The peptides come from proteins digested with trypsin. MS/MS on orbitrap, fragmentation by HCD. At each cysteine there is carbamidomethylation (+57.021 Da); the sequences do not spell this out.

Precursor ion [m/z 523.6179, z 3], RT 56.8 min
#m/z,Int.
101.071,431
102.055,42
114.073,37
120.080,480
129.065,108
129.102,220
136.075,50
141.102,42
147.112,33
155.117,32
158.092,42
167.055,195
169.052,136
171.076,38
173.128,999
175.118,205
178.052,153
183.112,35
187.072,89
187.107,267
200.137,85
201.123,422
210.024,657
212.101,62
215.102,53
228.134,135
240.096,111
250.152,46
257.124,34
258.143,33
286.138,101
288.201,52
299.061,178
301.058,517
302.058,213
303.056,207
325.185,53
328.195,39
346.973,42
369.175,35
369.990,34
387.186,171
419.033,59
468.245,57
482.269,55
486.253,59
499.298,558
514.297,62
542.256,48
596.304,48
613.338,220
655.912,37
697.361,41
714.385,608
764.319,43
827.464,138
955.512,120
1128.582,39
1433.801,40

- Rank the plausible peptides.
  TVADVQQITNPNLR
Match confidence: 0.99
Also possible: n/a

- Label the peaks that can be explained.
  101.07 [imm(Q)]; 158.09 [y(1)-NH3]; 173.13 [a(2)]; 175.12 [y(1)]; 183.11 [b(2)-H2O]; 187.07 [internal-AD]; 187.11 [internal-DV-CO]; 200.14 [internal-VQ-CO]; 201.12 [b(2)]; 212.10 [internal-NP]; 215.10 [internal-DV]; 228.13 [internal-VQ]; 250.15 [y(4)++]; 257.12 [internal-QQ]; 286.14 [internal-VAD]; 288.20 [y(2)]; 325.19 [internal-PNL]; 369.18 [b(4)-H2O]; 387.19 [b(4)]; 468.25 [b(5)-H2O]; 482.27 [y(4)-NH3]; 486.25 [b(5)]; 499.30 [y(4)]; 596.30 [b(6)-H2O]; 613.34 [y(5)]; 697.36 [y(6)-NH3]; 714.39 [y(6)]; 827.46 [y(7)]

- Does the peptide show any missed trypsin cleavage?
  None were missed.

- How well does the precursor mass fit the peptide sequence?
  The theoretical value, m/z 523.6179, yields a relative error of 0.0 ppm.

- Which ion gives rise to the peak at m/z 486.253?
  m/z 486.253, ion b(5), the first 5 residues (TVADV), charge 1+.